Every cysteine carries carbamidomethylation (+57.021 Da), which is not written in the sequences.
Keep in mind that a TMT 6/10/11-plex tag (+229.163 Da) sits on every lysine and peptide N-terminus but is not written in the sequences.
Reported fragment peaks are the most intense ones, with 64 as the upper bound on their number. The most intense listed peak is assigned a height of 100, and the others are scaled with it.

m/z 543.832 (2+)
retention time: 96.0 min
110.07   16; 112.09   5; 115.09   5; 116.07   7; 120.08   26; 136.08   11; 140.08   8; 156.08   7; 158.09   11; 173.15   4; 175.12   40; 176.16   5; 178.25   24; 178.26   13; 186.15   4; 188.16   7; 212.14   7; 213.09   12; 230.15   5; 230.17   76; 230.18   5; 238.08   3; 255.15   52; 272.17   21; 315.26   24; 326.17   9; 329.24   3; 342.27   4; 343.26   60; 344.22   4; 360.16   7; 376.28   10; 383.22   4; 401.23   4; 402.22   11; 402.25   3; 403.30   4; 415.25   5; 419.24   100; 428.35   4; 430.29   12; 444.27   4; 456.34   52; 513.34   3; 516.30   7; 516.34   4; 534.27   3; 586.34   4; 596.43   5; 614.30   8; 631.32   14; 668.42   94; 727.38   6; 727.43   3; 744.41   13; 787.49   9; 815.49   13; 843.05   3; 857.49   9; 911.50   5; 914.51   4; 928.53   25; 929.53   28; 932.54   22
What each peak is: 419.24: y3, 668.42: b4, 230.17: whole tag, 343.26: b1, 255.15: y2-NH3, 456.34: b2, 175.12: y1, 120.08: imm. F, 315.26: a1, 272.17: y2, 631.32: y5, 744.41: y6, 815.49: b5, 213.09: int(PD), 402.22: y3-NH3, 158.09: y1-NH3, 787.49: a5, 326.17: int(LPD), 614.30: y5-NH3, 360.16: int(PDF), 727.38: y6-NH3, 112.09: imm. R-NH3, 428.35: a2, 401.23: y3-H2O, 534.27: y4
ID: ILPDFPR, almost certain
Elemental formula: C49[13C]4H84N11[15N]O12
Share of listed intensity explained: 69%
Backbone bonds with an ion: 6 of 6
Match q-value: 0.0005
Neutral mass: 1085.649 Da
Residues whose order the peaks leave open: none

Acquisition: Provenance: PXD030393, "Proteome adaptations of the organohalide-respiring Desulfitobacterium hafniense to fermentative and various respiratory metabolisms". This one is from Desulfitobacterium hafniense DCB-2. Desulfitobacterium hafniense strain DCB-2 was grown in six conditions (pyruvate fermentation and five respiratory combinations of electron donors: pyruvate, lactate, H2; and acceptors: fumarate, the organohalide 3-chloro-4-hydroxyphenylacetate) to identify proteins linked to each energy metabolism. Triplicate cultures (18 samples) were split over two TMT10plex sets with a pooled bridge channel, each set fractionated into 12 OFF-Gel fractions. Conditions of this sample: strain: DCB-2; material: cells; extract: OFF-Gel peptide fraction; fraction: 05. The proteins were cleaved with trypsin. Fragmentation: HCD; instrument: Orbitrap Fusion Lumos.